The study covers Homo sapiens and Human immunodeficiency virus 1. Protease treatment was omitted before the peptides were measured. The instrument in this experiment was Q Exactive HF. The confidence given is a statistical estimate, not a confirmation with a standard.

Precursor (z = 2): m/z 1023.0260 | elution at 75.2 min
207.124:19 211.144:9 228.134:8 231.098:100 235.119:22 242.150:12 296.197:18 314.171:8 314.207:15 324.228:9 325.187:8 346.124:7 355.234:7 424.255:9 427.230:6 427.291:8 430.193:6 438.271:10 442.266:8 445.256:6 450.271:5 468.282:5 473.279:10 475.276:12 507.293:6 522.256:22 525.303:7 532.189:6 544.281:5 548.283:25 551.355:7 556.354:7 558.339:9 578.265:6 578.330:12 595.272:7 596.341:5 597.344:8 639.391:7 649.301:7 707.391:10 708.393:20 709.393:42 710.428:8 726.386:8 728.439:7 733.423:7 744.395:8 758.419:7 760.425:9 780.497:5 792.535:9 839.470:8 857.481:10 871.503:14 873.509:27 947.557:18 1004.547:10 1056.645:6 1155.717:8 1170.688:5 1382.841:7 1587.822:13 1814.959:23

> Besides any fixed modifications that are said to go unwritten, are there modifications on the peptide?
No.

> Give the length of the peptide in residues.
Residues: 19.

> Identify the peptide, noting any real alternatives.
LNPLIKLSGAYLVDDSDPD 99%

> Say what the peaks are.
y_2 at 231.098; y_3 at 346.124; b_2 at 228.134; b_3 at 325.187; b_4 at 438.271; b_5 at 551.355; b_7 at 792.535; b_11 at 1170.688; b_13 at 1382.841; b_17 at 1814.959; PLI internal at 324.228

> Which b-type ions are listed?
b2, b3, b4, b5, b7, b11, b13 and b17.

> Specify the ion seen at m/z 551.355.
At m/z 551.355 the ion is b_5, which denotes the first 5 residues (LNPLI), charge 1+.